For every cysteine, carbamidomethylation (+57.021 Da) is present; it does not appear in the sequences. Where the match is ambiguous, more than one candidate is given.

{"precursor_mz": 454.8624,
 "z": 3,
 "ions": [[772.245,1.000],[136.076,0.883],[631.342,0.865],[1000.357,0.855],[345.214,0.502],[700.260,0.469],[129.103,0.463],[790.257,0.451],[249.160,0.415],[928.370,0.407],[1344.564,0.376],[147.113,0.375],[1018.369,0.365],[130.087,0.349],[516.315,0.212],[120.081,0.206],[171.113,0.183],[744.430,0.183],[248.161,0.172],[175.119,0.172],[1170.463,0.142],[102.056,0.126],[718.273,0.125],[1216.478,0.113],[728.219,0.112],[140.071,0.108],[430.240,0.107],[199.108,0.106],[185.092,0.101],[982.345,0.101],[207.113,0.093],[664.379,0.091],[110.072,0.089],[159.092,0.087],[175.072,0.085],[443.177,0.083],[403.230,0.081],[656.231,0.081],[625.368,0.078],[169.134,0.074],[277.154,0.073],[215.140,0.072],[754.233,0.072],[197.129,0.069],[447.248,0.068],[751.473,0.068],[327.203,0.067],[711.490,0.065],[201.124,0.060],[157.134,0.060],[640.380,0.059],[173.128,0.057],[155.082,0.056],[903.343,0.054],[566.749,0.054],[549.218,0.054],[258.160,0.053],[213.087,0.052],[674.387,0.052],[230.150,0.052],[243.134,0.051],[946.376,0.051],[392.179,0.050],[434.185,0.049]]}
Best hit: ETTFTGDIDPTK plus a calcium ion in place of two protons (+37.947 Da), site not determined
Estimated probability: 0.90
From protein: Acetyl-CoA carboxylase, putative (Tb08.10K10.720, Q57YR7) | Residues: 653-664 | Protein's organism: Trypanosoma brucei
Peaks accounted for: {"a1": 102.06, "F immonium": 120.08, "y1-H2O": 129.10, "y1-NH3": 130.09, "y1": 147.11, "b2-H2O": 213.09, "y2-H2O": 230.15, "y2": 248.16, "y3-H2O": 327.20, "y3": 345.21, "y10++": 566.75, "b7-H2O": 772.25, "b7": 790.26, "b8": 903.34, "b9-H2O": 1000.36, "b9": 1018.37, "b11": 1216.48}

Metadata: Organism(s): Trypanosoma brucei. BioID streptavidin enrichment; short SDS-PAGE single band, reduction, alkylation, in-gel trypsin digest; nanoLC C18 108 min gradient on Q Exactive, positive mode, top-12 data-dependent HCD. Recorded for this sample: material: cells; time: bloodstream form. The protease here was trypsin. Instrument | Q Exactive. Multiply charged fragments may be listed at their singly charged m/z, since the data were charge-deconvoluted.